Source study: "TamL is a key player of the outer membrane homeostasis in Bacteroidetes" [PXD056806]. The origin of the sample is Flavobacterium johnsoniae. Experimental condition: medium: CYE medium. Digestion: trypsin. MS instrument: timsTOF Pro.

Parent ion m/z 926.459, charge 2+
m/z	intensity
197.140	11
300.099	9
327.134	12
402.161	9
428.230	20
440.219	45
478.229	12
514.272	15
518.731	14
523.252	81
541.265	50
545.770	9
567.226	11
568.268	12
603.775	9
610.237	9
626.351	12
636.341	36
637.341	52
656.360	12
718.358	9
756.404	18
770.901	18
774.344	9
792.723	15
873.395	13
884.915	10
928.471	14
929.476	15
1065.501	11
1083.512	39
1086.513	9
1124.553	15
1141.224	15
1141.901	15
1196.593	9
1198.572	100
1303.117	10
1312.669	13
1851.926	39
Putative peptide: YYLTIPIDVYHEQTP 90%
Share of listed intensity explained: 49%; Cleavages seen: 5 of 14; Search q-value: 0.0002; Protein match: Hypothetical lipoprotein (Fjoh_0008, A5FP15); Location: 158-172; Observed mass: 1850.903 Da; Order not shown by the fragments: P6-V9, Y10-P15
Marked peaks: b(2) 327.134, b(3) 440.219, b(4)-H2O 523.252, b(4) 541.265, b(5)-H2O 636.341, y(6) 774.344, y(9)-H2O 1083.512, y(10) 1198.572, p 1851.926